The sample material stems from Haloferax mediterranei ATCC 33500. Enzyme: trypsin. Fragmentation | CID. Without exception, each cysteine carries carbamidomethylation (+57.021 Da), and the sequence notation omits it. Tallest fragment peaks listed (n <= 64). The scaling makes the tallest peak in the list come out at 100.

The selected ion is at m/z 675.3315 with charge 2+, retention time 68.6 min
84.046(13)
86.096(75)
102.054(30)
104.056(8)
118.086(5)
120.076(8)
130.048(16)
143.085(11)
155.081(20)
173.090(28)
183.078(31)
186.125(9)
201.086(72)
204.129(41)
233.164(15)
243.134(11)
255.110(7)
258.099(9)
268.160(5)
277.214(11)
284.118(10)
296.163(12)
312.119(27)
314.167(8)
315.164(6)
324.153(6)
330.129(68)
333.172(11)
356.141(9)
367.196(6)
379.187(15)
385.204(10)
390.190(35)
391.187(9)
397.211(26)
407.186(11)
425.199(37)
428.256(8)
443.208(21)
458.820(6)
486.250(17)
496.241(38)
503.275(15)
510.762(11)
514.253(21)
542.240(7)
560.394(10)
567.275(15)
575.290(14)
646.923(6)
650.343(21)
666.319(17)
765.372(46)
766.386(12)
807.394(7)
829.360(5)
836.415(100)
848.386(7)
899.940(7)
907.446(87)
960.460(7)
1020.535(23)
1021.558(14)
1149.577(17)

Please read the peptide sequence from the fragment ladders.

Precursor: m/z 675.3315; charge: 2+; neutral mass: 1348.648 Da.

y ladder (C-terminus first), start = water + proton (19.018):
y2 204.129: +185.111 = possibly G + K (order not shown)
y3 333.172: +129.043 = E
y4 390.190: +57.018 = G
y5 503.275: +113.085 = L/I
y6 650.343: +147.068 = F
y7 765.372: +115.029 = D
y8 836.415: +71.043 = A
y9 907.446: +71.031 = A
y10 1020.535: +113.089 = L/I
y11 1149.577: +129.042 = E
Final y -> MH+: 200.08 = possibly A + E (order not shown)

Stepping through the b ions from the N-terminus, beginning from a proton (1.007):
b2 201.086: +200.079 = possibly A + E (order not shown)
b3 330.129: +129.043 = E
b4 443.208: +113.079 = L/I
b5 514.253: +71.045 = A
b? 960.460: +446.207 = a gap (residues unknown)

Combined: <gap 200.079>ELAADFLGE<gap 185.111>. These steps give only the mass of each gap. Each L may be isoleucine.

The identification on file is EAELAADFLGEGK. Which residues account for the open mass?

200.079 Da is EA, whose residues add up to 200.080.
185.111 Da is GK, whose residues add up to 185.116.
Calculated mass 1348.651 Da; observed 1348.648 Da.

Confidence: 99%
Ion assignments:
204.129 → y2
333.172 → y3
390.190 → y4
503.275 → y5
650.343 → y6
765.372 → y7
836.415 → y8
907.446 → y9
1020.535 → y10
510.762 → y10++
1149.577 → y11
575.290 → y11++
201.086 → b2
330.129 → b3
443.208 → b4
514.253 → b5
960.460 → b9
186.125 → y2-H2O
315.164 → y3-H2O
486.250 → y5-NH3
183.078 → b2-H2O
312.119 → b3-H2O
425.199 → b4-H2O
496.241 → b5-H2O
567.275 → b6-H2O
829.360 → b8-H2O
102.054 → a1
173.090 → a2
666.319 → p-H2O++
243.134 → int. EL
314.167 → int. AEL
385.204 → int. AELA
86.096 → immonium L/I